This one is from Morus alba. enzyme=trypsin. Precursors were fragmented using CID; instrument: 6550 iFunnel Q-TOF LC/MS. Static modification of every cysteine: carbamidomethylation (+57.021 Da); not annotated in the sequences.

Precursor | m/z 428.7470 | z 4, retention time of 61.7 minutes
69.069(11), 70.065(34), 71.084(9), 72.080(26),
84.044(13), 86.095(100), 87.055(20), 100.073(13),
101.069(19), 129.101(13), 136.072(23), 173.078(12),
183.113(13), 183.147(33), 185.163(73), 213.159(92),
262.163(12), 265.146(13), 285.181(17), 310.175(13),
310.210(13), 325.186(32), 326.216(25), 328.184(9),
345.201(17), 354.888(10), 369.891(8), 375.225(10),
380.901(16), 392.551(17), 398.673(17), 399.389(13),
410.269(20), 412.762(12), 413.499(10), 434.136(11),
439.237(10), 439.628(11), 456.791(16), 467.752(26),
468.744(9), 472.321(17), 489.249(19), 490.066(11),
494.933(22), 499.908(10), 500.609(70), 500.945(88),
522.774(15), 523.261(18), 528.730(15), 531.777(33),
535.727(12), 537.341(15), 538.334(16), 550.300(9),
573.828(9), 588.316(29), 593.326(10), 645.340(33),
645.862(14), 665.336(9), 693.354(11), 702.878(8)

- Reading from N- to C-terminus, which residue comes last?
  It is lysine (K).

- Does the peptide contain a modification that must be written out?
  No modification to report.

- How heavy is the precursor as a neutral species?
  1710.959 Da, i.e. (m/z − 1.00728) × 4.

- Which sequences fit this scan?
    LVPINLQNRPAWYK [99%]

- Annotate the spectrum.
  70.07 → imm. P
72.08 → imm. V
84.04 → imm. Q-NH3
86.10 → imm. L/I
87.06 → imm. N
129.10 → y1-H2O
185.16 → a2
213.16 → b2
310.18 → y2
310.21 → b3
325.19 → int. PIN
392.55 → y9+++
439.24 → int. NRPA
467.75 → y7++
500.61 → y12+++
500.95 → y12+++ isotope
523.26 → y8-NH3++
531.78 → y8++
537.34 → b5
588.32 → y9++
645.34 → y10++

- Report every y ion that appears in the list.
  y2, y7, y8, y9, y10 and y12.

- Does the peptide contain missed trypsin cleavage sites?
  No site was missed.